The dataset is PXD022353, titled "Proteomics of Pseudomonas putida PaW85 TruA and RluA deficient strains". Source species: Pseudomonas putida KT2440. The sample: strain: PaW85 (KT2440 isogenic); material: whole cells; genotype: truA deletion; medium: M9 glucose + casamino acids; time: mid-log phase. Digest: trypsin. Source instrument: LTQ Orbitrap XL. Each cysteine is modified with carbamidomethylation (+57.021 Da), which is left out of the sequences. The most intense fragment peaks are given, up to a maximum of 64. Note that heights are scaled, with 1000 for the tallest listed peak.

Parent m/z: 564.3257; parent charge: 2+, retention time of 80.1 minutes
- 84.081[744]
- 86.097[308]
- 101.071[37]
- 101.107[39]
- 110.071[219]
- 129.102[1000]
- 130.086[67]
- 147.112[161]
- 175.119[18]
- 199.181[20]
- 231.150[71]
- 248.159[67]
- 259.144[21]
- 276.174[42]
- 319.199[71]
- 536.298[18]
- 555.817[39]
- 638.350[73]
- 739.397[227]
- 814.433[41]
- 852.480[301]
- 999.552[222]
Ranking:
* KFITGYVATK - very strong, 99%
Molecular formula: C54H86N12O14 | Precursor error: -1.6 ppm | Cleavages seen: 7 of 9 | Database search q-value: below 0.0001 | Protein's organism: Pseudomonas putida | Neutral mass: 1126.637 Da
What each peak is:
y1-H2O 129.102
imm(K-NH3) 84.081
imm(L/I) 86.097
y8 852.480
y7 739.397
y9 999.552
y1 147.112
y6 638.350
y3 319.199
y2 248.159
y1-NH3 130.086
b2 276.174
precursor-NH3²⁺ 555.817
a1 101.107
b2-NH3 259.144